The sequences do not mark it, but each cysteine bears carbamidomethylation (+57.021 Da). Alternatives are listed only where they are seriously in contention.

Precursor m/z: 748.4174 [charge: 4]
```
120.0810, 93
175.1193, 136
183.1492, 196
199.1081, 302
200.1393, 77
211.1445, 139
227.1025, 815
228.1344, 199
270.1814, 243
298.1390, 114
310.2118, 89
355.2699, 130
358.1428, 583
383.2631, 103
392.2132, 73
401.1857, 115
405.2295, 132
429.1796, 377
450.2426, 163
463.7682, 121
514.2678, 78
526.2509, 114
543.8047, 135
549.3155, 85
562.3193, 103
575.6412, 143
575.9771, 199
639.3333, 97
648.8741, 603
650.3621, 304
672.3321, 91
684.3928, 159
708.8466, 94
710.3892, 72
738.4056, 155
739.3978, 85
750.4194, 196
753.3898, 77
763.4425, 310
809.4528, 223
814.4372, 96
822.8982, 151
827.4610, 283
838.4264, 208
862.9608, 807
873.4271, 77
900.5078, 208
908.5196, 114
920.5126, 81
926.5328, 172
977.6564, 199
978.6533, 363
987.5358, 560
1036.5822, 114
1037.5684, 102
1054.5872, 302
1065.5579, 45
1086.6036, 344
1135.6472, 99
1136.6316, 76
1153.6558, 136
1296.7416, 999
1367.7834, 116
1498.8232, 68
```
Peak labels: y1 +R at 175.1193 | y3 +FQ at 450.2426 | y4 +V at 549.3155 | y5 +T at 650.3621 | y6 +L at 763.4425 | y7 +H at 900.5078 | y8 +S at 987.5358 | y9 +V at 1086.6036 | y9^2 at 543.8047 | y11 +PI at 1296.7416 | y11^2 at 648.8741 | y12 +A at 1367.7834 | y12^2 at 684.3928 | y13 +M at 1498.8232 | y14^2 +E at 814.4372 | y15^2 +P at 862.9608 | y15^3 at 575.6412 | b3 +VGI at 270.1814 | b4 +I at 383.2631 | b10 at 827.4610 | b11 +V at 926.5328 | b12 +Q at 1054.5872 | b13 +V at 1153.6558 | b9-18 at 738.4056 | b10-18 at 809.4528 | b11-18 at 908.5196 | b12-18 at 1036.5822 | b12-17 at 1037.5684 | b13-18 at 1135.6472 | b13-17 at 1136.6316 | a4 at 355.2699 | int(IP-28) at 183.1492 | int(PE-28) at 199.1081 | int(VQ-28) at 200.1393 | int(IP) at 211.1445 | int(PE) at 227.1025 | int(VQ) at 228.1344 | int(VIP) at 310.2118 | int(PEM) at 358.1428 | int(PEMA) at 429.1796 | imm. F at 120.0810 | y15^3 isotope at 575.9771 | b9-18 isotope at 739.3978
Peptide: VGIIGTGASAVQVIPEMAPIVSHLTVFQR
Confidence in the match: 99%
Elemental formula: C135H224N36O38S
Error: -0.6 ppm
Bonds covered: 19 of 28
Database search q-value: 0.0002

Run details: Derived from Mycobacterium tuberculosis TBR27. Membrane fractions pelleted, SDS-PAGE short run, in-gel trypsin digestion; nanoLC on C18 column, 150 min gradient, Q Exactive DDA, HCD. Conditions of this sample: material: inner membrane domain fraction; medium: Middlebrook 7H9 with OADC. Proteins were cut into peptides with trypsin. The instrument was Q Exactive.